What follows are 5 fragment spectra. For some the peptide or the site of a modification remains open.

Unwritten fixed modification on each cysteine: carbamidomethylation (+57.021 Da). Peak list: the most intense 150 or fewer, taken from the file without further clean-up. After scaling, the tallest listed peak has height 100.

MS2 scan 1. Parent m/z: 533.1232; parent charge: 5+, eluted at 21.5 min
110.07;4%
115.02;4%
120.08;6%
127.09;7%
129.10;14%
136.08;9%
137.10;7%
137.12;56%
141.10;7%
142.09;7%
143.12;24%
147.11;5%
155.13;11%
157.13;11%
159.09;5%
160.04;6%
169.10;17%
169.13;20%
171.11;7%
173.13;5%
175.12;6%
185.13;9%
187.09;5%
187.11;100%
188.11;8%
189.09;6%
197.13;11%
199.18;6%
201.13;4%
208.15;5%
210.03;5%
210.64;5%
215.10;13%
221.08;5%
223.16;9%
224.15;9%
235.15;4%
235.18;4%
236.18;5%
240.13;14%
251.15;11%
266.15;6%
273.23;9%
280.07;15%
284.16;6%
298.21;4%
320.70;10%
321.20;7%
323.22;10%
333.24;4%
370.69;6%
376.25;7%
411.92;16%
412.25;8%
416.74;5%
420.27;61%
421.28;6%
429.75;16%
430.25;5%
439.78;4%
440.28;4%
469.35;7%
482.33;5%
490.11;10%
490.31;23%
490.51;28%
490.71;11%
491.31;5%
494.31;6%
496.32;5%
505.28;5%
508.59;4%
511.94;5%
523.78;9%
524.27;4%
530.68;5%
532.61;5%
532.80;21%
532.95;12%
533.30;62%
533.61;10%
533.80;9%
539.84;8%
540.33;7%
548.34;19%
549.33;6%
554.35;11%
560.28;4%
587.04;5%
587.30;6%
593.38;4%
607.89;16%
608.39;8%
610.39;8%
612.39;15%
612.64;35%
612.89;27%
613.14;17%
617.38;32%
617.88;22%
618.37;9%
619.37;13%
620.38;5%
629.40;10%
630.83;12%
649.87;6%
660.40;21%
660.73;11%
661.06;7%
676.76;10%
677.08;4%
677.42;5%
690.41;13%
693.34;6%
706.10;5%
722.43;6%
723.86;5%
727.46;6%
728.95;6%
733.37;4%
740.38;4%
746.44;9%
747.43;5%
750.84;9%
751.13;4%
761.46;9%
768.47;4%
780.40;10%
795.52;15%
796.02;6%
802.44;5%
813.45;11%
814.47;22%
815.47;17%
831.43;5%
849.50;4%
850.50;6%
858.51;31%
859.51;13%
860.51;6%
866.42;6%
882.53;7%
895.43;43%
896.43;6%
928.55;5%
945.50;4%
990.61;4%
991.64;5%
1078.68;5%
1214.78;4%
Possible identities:
  DVPVK[Label:13C(6)15N(2)]K[Label:13C(6)15N(2)]PAGPSISK[Label:13C(6)15N(2)]PAAK[Label:13C(6)15N(2)]PAAAGAPPAK[Label:13C(6)15N(2)]	0.90
Modifications: a heavy SILAC label on K5, a heavy SILAC label on K6, a heavy SILAC label on K14, a heavy SILAC label on K18 and a heavy SILAC label on K28
Formula: C89[13C]30H201N23[15N]10O33
Taxon: Homo sapiens
Fragment annotation:
mz,ion
155.13,y(1)
323.22,y(3)
420.27,y(4)
210.64,y(4)++
548.34,y(6)
619.37,y(7)
690.41,y(8)
858.51,y(10)
429.75,y(10)++
617.38,y(14)++
411.92,y(14)+++
728.95,y(16)++
660.40,y(22)+++
751.13,y(24)+++
490.31,y(26)^5
215.10,b(2)
137.12,y(1)-H2O
208.15,y(2)-H2O
494.31,b(10)-H2O++
187.11,a(2)
284.16,a(3)
240.13,internal-PAA
266.15,internal-APP
321.20,internal-SK[Label:13C(6)15N(2)]P
333.24,internal-PVK[Label:13C(6)15N(2)]
376.25,internal-K[Label:13C(6)15N(2)]PAA
469.35,internal-PVK[Label:13C(6)15N(2)]K[Label:13C(6)15N(2)]
188.11,a(2) M+1
412.25,y(14)+++ M+1
421.28,y(4) M+1
430.25,y(10)++ M+1
490.51,y(26)^5 M+1
490.71,y(26)^5 M+2
549.33,y(6) M+1
617.88,y(14)++ M+1
620.38,y(7) M+1
660.73,y(22)+++ M+1
661.06,y(22)+++ M+2
859.51,y(10) M+1
860.51,y(10) M+2

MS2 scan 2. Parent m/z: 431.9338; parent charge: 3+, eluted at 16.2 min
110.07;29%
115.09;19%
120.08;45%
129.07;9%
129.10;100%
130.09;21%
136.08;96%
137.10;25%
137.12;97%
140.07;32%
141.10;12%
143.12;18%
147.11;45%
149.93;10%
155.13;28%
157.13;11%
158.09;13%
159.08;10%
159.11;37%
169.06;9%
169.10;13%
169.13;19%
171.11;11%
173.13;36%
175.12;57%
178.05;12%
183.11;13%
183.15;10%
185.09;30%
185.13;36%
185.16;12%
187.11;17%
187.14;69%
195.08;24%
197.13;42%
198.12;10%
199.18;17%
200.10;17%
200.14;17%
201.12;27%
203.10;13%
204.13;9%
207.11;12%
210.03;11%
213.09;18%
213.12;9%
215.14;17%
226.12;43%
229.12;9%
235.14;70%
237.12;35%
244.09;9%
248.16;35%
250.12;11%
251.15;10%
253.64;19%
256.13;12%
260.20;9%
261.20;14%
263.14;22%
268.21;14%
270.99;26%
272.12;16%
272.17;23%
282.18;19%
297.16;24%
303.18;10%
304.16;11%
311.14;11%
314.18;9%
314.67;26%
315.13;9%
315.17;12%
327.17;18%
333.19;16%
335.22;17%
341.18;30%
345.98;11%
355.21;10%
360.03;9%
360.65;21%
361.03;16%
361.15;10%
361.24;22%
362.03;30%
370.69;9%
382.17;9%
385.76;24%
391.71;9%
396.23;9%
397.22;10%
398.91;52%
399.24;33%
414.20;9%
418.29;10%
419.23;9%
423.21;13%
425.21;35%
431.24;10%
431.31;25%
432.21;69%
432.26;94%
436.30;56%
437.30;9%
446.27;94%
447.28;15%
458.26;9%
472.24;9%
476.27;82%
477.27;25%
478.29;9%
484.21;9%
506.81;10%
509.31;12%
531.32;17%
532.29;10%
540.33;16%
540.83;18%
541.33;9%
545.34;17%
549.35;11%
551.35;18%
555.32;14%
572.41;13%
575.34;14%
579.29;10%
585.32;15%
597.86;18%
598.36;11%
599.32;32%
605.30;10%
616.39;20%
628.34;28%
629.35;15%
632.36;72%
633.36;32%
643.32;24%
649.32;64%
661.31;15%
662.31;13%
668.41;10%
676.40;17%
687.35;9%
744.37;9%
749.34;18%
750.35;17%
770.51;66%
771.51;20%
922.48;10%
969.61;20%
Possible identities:
  VPQAQPTK[Label:13C(6)15N(2)]PALK[Label:13C(6)15N(2)]	0.90
Modifications: a heavy SILAC label on K8 and a heavy SILAC label on K12
Formula: C46[13C]12H100N12[15N]4O16
Taxon: Homo sapiens
Fragment annotation:
mz,ion
155.13,y(1)
268.21,y(2)
436.30,y(4)
572.41,y(5)
770.51,y(7)
385.76,y(7)++
969.61,y(9)
549.35,y(10)++
597.86,y(11)++
398.91,y(11)+++
197.13,b(2)
396.23,b(4)
137.12,y(1)-H2O
540.33,y(10)-H2O++
540.83,y(10)-NH3++
169.13,a(2)
399.24,y(11)+++ M+1
437.30,y(4) M+1
541.33,y(10)-NH3++ M+1
598.36,y(11)++ M+1

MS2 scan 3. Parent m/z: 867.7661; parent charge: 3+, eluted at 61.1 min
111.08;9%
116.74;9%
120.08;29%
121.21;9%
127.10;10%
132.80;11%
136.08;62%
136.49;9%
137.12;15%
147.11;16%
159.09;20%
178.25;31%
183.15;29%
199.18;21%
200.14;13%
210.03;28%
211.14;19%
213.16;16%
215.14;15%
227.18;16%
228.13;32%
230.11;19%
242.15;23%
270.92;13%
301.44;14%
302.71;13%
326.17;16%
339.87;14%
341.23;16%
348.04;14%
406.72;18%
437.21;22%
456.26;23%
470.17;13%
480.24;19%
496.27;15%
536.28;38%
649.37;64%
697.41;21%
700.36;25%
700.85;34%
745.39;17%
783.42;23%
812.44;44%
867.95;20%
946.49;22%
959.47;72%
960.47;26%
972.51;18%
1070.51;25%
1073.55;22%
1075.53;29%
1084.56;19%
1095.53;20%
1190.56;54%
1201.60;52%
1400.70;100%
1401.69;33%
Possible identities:
  HGLEVIYM[Oxidation]IEPIDEYCVQQLK[Label:13C(6)15N(2)]	0.99
Modifications: oxidation on M8 and a heavy SILAC label on K21
Formula: C110[13C]6H181N25[15N]2O36S2
Taxon: Homo sapiens
Fragment annotation:
mz,ion
783.42,y(6)
946.49,y(7)
1075.53,y(8)
1190.56,y(9)
1400.70,y(11)
700.85,y(11)++
437.21,b(4)
536.28,b(5)
649.37,b(6)
812.44,b(7)
406.72,b(7)++
959.47,b(8)
480.24,b(8)++
1201.60,b(10)
137.12,y(1)-H2O
183.15,internal-PI-CO
200.14,internal-VQ-CO
211.14,internal-PI
213.16,internal-VI
228.13,internal-VQ
242.15,internal-QL
326.17,internal-PID
136.08,imm(Y)
960.47,b(8) M+1
1401.69,y(11) M+1

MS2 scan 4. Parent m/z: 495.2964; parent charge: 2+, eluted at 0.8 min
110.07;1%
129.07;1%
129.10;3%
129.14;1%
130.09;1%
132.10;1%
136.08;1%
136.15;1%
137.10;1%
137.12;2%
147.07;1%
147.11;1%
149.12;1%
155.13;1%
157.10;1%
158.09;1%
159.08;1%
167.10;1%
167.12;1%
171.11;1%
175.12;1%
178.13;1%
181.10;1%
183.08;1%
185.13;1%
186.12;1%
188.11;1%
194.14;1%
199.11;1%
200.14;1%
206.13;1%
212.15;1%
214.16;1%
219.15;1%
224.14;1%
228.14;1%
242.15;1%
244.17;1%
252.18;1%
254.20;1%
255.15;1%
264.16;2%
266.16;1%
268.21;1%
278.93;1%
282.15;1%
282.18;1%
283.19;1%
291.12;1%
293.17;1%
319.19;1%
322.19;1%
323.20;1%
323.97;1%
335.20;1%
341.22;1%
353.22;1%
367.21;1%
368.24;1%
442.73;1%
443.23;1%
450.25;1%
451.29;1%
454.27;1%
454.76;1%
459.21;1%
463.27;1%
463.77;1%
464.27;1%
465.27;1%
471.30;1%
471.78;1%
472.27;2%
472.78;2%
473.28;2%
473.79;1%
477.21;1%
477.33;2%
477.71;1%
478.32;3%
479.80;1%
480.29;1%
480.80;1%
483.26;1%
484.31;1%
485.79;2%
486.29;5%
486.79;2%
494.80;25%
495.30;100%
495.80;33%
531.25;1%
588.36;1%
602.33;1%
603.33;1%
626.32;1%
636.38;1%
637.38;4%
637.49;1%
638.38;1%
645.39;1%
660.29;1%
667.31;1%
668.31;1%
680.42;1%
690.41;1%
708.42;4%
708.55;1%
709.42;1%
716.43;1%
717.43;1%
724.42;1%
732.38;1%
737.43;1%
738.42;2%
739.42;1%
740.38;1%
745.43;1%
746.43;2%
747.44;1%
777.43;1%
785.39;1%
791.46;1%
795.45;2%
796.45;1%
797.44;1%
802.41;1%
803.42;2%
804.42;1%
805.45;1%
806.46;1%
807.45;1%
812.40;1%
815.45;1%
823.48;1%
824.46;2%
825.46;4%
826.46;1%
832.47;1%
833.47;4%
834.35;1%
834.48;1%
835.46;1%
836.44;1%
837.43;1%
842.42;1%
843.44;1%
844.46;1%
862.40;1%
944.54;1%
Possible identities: no confident match

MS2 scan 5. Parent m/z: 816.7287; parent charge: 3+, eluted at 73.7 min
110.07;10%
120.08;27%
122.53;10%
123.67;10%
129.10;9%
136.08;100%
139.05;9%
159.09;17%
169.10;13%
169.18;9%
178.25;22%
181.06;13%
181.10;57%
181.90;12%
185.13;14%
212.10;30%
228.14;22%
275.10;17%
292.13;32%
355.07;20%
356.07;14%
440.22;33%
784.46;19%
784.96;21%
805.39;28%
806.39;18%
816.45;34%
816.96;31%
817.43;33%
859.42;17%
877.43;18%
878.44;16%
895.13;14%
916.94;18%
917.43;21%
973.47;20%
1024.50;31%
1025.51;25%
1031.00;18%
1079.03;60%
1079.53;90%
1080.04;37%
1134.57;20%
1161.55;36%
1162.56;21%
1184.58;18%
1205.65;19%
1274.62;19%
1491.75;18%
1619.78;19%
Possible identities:
  YQPNIDVQESIHFLESEFSR[Label:13C(6)15N(4)]	0.90
Modifications: a heavy SILAC label on R20
Formula: C103[13C]6H160N24[15N]4O36
Taxon: Homo sapiens
Fragment annotation:
mz,ion
185.13,y(1)
877.43,y(7)
1024.50,y(8)
1161.55,y(9)
1274.62,y(10)
859.42,y(14)++
916.94,y(15)++
973.47,y(16)++
1079.03,y(18)++
292.13,b(2)
275.10,b(2)-NH3
212.10,internal-PN
228.14,internal-NI
440.22,internal-PNID
110.07,imm(H)
120.08,imm(F)
136.08,imm(Y)
917.43,y(15)++ M+1
1025.51,y(8) M+1
1079.53,y(18)++ M+1
1080.04,y(18)++ M+2
1162.56,y(9) M+1

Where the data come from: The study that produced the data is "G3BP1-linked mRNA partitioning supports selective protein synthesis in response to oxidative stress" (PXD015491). Source organism: Homo sapiens. Recorded for this sample: strain: PC-3; material: cells; extract: streptavidin pull-down of APEX-biotinylated proteins; silac mix: light empty-vector APEX control and heavy APEX-G3BP1. The proteins had been digested by trypsin. Measured on Orbitrap Fusion Lumos (HCD).